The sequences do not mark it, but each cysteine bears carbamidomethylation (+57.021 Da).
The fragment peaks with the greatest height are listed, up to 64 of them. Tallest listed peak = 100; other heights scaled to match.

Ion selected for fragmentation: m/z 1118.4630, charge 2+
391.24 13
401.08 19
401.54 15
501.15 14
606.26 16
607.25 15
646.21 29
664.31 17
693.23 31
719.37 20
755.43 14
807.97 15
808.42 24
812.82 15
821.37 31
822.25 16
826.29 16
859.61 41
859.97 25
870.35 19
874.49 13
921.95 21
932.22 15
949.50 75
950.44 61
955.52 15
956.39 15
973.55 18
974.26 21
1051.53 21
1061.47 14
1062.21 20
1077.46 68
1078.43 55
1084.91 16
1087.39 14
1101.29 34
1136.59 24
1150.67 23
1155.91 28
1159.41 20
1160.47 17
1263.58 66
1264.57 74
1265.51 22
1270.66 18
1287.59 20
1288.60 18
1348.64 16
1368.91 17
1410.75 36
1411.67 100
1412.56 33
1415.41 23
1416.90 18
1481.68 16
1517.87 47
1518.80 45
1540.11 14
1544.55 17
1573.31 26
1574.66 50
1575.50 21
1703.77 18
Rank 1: EECMLYFWQGAQSSQDEK, 0.99
Modified residues: only the fixed ones | Elemental formula: C96H138N24O34S2 | Bond coverage: 8 of 17 | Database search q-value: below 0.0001 | Organism: Prymnesium parvum | Observed mass: 2234.911 Da | Order not fixed by the main ion series: E1-Y6, G10-A11, S14-Q15, D16-K18
Assigned peaks: y3 (391.24) | b3-H2O (401.08) | y4-H2O (501.15) | y5 (606.26) | y6 (693.23) | b6-H2O (808.42) | y7 (821.37) | y7 13C (822.25) | b6 (826.29) | y9 (949.50) | b7-H2O (955.52) | b7 (973.55) | y10 (1077.46) | y10 13C (1078.43) | b8 (1159.41) | b8 13C (1160.47) | y11 (1263.58) | b9 (1287.59) | b9 13C (1288.60) | y12 (1410.75) | b11 (1415.41)

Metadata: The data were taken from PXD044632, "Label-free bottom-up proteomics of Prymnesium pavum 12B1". Taxonomy: Prymnesium parvum. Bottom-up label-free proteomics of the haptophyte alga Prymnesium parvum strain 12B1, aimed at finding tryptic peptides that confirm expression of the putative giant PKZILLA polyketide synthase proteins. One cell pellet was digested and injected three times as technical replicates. Conditions of this sample: strain: 12B1; material: lyophilized cell pellet; extract: tryptic peptides (urea/SDS lysate). Proteolytic enzyme: trypsin. Instrument: Orbitrap Fusion, CID. The fragment scans are low resolution (about ±0.5 m/z).